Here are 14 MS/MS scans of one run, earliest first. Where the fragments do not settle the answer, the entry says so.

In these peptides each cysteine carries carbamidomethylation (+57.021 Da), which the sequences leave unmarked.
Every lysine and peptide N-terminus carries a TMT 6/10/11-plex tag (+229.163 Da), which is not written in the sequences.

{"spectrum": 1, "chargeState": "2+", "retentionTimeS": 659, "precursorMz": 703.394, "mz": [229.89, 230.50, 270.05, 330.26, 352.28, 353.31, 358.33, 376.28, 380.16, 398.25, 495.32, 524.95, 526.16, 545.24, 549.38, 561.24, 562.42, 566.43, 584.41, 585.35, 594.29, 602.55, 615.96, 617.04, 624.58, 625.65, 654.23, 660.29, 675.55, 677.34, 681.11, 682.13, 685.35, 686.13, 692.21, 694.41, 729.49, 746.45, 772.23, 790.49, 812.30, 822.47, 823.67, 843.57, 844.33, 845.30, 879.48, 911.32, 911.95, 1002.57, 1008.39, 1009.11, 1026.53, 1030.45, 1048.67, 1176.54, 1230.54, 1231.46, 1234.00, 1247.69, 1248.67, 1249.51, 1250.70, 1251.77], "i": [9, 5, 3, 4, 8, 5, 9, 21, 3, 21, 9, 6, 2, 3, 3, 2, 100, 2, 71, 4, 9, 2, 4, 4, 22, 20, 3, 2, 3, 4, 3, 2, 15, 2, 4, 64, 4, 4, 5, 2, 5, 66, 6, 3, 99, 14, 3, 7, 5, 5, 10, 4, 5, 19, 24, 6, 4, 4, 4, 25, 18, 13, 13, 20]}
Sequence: unidentified
Precursor neutral mass: 1404.773 Da

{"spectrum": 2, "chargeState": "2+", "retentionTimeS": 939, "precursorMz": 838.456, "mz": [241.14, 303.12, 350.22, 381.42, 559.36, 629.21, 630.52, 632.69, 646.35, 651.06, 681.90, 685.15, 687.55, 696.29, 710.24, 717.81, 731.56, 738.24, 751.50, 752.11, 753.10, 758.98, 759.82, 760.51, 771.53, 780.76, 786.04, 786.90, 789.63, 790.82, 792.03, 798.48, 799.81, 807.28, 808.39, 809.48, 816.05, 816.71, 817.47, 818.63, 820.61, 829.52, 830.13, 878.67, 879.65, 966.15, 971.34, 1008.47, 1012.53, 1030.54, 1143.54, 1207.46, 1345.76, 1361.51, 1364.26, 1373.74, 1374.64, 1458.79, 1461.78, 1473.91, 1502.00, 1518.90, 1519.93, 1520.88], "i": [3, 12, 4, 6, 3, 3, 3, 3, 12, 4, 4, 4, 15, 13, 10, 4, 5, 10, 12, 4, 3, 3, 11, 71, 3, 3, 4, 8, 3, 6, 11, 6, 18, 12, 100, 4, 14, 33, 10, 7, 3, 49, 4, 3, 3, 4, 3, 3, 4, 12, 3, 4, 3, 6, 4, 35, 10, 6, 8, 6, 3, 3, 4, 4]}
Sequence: EKYEITEQR with a sodium ion in place of a proton (+21.982 Da); the site is not settled, probability 90%
Precursor neutral mass: 1674.897 Da
Fragment assignments: 829.52: precursor-18^2 | 1373.74: b7 | 687.55: b7^2 | 646.35: y5 | 1030.54: b4 | 751.50: b8^2 | 303.12: y2 | 1374.64: b7 isotope | 738.24: b2 | 1012.53: b4-18 | 1345.76: a7 | 1143.54: b5

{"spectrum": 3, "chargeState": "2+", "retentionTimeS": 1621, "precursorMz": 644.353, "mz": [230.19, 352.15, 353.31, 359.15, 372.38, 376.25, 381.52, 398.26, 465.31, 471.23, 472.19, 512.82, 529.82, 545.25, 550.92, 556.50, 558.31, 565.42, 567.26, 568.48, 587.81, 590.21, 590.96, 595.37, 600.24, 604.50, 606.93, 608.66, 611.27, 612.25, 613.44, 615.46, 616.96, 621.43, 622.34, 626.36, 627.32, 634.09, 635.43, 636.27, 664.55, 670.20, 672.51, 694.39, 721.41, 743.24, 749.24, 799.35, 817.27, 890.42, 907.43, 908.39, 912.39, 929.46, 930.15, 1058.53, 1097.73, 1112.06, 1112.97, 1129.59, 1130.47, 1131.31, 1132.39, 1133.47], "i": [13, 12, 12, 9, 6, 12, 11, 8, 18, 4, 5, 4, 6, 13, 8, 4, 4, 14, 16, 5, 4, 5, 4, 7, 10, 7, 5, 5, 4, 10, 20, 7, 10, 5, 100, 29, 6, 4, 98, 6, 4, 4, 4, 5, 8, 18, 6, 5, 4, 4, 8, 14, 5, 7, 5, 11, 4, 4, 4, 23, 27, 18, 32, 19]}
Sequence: EGEMTLK, carrying a sodium ion in place of a proton (+21.982 Da) at an undetermined site, probability 90%
Precursor neutral mass: 1286.691 Da
Fragment assignments: 635.43: precursor-18^2 | 465.31: y6^2 | 567.26: b3 | 376.25: y1 | 359.15: b1 | 398.26: b2-18 | 721.41: y4 | 929.46: y6 | 590.21: y3 | 799.35: b5

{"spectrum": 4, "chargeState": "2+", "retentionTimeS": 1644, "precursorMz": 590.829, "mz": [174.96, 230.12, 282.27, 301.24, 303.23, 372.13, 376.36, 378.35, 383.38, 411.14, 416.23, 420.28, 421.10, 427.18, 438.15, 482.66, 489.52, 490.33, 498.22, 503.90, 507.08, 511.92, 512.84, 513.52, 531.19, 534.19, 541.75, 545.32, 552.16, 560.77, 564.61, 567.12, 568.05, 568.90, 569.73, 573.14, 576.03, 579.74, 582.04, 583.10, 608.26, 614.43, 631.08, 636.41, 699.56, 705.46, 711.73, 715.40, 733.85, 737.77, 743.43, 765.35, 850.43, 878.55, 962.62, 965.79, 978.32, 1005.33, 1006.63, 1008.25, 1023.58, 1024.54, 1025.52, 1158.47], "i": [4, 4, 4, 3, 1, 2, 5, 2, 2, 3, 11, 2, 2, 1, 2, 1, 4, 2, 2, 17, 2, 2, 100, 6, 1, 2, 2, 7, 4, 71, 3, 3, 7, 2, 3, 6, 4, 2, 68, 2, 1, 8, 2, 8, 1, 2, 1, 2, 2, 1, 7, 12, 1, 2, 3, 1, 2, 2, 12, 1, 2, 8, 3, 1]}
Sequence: AALEELQR with a sodium ion in place of a proton (+21.982 Da); the site is not settled, probability 90%
Precursor neutral mass: 1179.643 Da
Fragment assignments: 582.04: precursor-18^2 | 1006.63: b7 | 765.35: b5 | 416.23: y3 | 636.41: b4 | 545.32: y4 | 301.24: b1 | 878.55: b6 | 303.23: y2

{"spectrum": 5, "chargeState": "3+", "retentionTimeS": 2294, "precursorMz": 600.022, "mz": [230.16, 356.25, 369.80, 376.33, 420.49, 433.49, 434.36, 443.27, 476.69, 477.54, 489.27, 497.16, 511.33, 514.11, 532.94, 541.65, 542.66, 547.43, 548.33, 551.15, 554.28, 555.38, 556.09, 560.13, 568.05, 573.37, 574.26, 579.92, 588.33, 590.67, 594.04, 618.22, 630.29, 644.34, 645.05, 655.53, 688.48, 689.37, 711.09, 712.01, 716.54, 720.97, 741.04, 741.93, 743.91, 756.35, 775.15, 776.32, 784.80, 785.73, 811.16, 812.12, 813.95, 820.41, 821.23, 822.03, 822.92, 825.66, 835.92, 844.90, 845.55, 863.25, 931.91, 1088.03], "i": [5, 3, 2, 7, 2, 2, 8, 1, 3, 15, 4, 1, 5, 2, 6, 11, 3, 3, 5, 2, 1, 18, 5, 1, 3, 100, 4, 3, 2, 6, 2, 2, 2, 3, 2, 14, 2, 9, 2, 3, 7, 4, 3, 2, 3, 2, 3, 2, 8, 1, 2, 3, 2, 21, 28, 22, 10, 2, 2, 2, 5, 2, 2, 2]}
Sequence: KEEIEAEIK, carrying a sodium ion in place of a proton (+21.982 Da) at an undetermined site, probability 90%
Source protein: 26S proteasome non-ATPase regulatory subunit 9 (Psmd9, Q9CR00) | Precursor neutral mass: 1797.044 Da
Fragment assignments: 555.38: b5^2 | 477.54: y6^2 | 655.53: b7^2 | 541.65: y7^2 | 689.37: y4 | 376.33: y1 | 716.54: b2 | 845.55: b3 | 712.01: b8^2

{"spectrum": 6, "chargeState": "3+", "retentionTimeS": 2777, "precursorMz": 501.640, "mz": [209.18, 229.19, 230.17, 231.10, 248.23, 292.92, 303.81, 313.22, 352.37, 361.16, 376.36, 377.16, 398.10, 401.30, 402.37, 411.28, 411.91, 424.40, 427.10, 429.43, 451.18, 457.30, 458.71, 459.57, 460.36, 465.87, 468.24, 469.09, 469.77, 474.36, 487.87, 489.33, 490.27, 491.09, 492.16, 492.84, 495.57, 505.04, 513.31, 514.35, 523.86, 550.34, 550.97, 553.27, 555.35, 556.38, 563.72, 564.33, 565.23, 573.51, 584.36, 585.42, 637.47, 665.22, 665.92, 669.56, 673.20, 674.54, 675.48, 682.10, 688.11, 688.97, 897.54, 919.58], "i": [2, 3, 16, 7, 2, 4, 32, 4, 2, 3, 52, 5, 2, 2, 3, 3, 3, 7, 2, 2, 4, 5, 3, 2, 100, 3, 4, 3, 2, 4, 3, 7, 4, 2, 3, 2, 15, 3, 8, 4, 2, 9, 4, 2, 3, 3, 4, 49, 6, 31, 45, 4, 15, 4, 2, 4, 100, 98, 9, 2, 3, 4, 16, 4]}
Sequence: GGIVLIDAHK plus a sodium ion in place of a proton (+21.982 Da), site not determined, probability 90%
Precursor neutral mass: 1501.898 Da
Fragment assignments: 460.36: b7^2 | 376.36: y1 | 564.33: b9^2 | 584.36: y3 | 513.31: y2 | 457.30: b3 | 377.16: y1 isotope | 585.42: y3 isotope | 919.58: b7 | 669.56: b5 | 474.36: y6^2 | 556.38: b4 | 523.86: y7^2

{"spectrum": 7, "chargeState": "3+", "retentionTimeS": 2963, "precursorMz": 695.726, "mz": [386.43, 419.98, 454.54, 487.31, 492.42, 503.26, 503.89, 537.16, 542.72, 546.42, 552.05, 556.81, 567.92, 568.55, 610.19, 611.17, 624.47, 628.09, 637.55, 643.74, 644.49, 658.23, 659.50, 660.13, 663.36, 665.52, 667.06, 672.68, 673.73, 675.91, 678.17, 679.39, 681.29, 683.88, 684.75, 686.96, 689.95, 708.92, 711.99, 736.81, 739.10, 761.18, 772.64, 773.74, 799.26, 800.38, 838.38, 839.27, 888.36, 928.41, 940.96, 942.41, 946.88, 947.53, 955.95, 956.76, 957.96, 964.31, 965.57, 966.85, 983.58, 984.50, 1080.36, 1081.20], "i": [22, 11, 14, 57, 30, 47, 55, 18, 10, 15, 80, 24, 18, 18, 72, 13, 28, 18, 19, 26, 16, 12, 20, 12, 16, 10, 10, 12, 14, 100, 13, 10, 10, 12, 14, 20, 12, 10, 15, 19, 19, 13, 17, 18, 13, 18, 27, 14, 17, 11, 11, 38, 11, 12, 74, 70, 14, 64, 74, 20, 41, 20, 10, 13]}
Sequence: KLAPDELPGFPQHR, carrying a sodium ion in place of a proton (+21.982 Da) at an undetermined site, probability 90%
Source protein: Spectrin alpha chain, erythrocytic 1 (Spta1, P08032) | Precursor neutral mass: 2084.156 Da
Fragment assignments: 552.05: y9^2 | 965.57: b5-18 | 955.95: b13^2 | 983.58: b5 | 492.42: b5^2 | 624.47: b7^2 | 838.38: y7 | 386.43: b3^2 | 984.50: b5 isotope | 537.16: y4 | 567.92: b6^2 | 839.27: y7 isotope | 689.95: precursor-18^3 | 419.98: y7^2

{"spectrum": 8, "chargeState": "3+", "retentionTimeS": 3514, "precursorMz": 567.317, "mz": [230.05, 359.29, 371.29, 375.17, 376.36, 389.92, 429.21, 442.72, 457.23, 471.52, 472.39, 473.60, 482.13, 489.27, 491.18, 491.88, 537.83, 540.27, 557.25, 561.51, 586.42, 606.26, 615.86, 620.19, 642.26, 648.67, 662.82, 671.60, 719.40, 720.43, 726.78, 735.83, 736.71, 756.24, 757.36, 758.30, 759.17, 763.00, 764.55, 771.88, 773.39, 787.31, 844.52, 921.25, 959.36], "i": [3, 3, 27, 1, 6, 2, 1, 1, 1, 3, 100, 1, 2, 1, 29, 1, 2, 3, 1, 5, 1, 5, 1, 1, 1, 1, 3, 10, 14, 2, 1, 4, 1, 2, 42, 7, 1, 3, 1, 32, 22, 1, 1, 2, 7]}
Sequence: EIVADSDVMLK with a sodium ion in place of a proton (+21.982 Da); the site is not settled, probability 90%
Precursor neutral mass: 1698.929 Da
Fragment assignments: 472.39: b2 or y6^2 | 757.36: b5 | 491.18: b7^2 | 719.40: y4 | 671.60: y10^2 | 758.30: b5 isotope | 376.36: y1 | 561.51: precursor-18^3 | 359.29: b1 | 720.43: y4 isotope | 844.52: b6

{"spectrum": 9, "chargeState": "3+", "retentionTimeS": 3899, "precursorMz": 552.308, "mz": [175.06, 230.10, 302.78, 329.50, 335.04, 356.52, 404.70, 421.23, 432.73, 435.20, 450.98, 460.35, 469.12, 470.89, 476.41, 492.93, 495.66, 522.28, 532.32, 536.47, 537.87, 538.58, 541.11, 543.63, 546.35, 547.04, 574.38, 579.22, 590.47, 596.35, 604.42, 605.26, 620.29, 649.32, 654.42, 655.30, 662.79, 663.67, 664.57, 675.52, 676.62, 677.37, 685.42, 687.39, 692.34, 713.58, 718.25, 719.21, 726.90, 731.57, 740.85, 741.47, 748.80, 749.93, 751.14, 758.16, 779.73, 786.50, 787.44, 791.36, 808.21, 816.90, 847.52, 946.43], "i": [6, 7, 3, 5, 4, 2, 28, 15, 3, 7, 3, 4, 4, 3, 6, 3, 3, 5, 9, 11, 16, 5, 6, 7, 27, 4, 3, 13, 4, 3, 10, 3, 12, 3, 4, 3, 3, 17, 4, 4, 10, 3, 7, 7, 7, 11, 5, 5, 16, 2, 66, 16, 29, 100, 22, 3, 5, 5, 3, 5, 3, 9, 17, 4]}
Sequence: unknown
Precursor neutral mass: 1653.902 Da

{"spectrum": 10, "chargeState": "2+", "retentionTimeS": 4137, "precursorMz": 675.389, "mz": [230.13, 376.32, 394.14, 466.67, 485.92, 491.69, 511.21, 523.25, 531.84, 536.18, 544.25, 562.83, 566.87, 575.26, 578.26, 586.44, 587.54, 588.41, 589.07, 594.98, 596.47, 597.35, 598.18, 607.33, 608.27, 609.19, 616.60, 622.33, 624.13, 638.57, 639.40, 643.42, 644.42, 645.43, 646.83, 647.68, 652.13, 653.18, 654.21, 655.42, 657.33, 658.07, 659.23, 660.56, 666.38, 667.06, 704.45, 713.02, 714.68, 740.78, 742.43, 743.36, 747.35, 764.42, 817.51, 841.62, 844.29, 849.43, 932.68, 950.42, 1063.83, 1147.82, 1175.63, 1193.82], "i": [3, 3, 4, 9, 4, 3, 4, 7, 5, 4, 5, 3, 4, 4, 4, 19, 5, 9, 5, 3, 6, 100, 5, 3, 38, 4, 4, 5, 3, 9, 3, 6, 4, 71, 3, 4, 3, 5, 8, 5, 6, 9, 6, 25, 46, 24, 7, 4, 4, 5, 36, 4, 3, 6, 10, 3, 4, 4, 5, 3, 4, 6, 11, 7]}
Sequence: GLADVQNLLR + a sodium ion in place of a proton (+21.982 Da) (site open), probability 90%
Source protein: Spectrin alpha chain, erythrocytic 1 (Spta1, P08032) | Precursor neutral mass: 1348.763 Da
Fragment assignments: 666.38: precursor-18^2 | 608.27: b4 | 742.43: y6 | 1175.63: b9 | 817.51: b6-18 | 466.67: y8-18^2 | 643.42: y5 | 609.19: b4 isotope | 743.36: y6 isotope | 950.42: y8

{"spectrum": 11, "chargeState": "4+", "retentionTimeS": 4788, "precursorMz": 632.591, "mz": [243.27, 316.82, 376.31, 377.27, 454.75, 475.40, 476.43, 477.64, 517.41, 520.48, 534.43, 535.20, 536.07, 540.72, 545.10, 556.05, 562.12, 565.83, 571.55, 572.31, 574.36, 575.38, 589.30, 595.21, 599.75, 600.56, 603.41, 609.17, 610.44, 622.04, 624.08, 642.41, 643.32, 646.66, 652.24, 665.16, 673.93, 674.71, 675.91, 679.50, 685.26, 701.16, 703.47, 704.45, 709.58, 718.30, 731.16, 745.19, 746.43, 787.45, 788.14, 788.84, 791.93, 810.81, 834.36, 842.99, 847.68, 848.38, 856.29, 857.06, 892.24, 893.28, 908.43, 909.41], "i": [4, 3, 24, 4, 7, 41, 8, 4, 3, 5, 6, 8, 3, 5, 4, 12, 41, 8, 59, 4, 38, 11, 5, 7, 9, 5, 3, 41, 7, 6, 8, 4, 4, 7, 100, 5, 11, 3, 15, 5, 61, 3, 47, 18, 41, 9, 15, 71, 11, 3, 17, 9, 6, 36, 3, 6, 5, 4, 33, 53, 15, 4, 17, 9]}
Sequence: GFTPLYMAAQENHLEVVK and a sodium ion in place of a proton (+21.982 Da), position not fixed by the fragments, probability 90%
Precursor neutral mass: 2526.335 Da
Fragment assignments: 745.19: y11^2 | 703.47: y4 | 709.58: y10^2 | 475.40: y2 | 574.36: y3 | 810.81: y12^2 | 856.29: b13^2 | 376.31: y1 | 704.45: y4 isotope | 908.43: b6 | 788.14: b12^2 | 892.24: y13^2 | 731.16: b11^2 | 673.93: y9^2 | 575.38: y3 isotope | 909.41: b6 isotope | 535.20: b3 | 476.43: y2 isotope | 377.27: y1 isotope | 536.07: b3 isotope

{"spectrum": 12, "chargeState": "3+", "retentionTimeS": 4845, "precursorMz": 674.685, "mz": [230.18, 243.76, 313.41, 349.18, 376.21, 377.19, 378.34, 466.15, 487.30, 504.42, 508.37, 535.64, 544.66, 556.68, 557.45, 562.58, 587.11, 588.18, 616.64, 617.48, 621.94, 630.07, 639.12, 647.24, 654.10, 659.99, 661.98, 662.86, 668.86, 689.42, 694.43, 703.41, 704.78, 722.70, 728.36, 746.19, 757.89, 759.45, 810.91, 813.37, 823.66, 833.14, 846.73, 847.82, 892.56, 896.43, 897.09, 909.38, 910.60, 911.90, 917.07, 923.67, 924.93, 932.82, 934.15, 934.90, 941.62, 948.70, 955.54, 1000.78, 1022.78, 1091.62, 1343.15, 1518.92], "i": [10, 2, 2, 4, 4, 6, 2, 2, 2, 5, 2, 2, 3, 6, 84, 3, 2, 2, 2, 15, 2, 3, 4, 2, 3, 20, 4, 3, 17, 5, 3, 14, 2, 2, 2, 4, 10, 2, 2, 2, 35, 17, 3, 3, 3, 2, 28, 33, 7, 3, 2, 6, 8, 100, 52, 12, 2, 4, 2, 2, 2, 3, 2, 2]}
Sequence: no peptide assigned
Precursor neutral mass: 2021.033 Da

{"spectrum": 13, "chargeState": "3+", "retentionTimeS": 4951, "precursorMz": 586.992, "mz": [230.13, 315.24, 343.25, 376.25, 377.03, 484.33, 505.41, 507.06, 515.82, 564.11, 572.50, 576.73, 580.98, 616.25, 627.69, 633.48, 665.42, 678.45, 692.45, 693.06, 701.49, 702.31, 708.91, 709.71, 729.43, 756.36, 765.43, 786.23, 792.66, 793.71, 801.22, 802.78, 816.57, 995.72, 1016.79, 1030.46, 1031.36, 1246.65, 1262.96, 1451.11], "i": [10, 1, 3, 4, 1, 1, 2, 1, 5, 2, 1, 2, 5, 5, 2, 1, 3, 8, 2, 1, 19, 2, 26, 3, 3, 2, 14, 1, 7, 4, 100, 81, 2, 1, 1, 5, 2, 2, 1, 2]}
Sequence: unidentified
Precursor neutral mass: 1757.954 Da

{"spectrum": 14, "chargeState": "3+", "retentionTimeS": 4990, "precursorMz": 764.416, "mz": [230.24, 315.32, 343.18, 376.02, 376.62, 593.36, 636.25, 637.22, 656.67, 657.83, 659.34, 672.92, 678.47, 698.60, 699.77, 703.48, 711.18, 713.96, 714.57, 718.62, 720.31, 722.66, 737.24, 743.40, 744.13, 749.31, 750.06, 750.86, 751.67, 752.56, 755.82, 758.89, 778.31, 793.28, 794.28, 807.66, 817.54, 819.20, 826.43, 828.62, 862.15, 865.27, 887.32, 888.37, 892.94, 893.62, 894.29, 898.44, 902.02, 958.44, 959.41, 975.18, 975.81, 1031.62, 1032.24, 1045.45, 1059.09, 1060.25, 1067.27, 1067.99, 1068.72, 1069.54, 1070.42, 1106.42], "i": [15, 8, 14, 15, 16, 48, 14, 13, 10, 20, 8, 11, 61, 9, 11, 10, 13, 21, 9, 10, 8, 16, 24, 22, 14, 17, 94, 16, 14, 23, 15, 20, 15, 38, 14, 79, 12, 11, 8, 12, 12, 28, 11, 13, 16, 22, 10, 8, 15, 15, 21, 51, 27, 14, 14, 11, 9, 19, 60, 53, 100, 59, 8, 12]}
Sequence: no confident match
Precursor neutral mass: 2290.226 Da

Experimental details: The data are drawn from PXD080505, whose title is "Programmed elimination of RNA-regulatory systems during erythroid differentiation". The study covers Homo sapiens and Mus musculus. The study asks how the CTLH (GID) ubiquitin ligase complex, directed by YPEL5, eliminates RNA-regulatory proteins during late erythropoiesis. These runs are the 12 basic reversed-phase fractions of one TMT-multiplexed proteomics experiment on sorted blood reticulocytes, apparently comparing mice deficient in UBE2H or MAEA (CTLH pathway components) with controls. Sample conditions: material: sorted blood reticulocytes; method: TMT multiplexed, SPS-MS3 with FAIMS; fraction: BPRP fraction 12. The proteins underwent trypsin digestion. Fragmentation by CID. Fragments were measured at unit resolution, so match them within 0.5 m/z.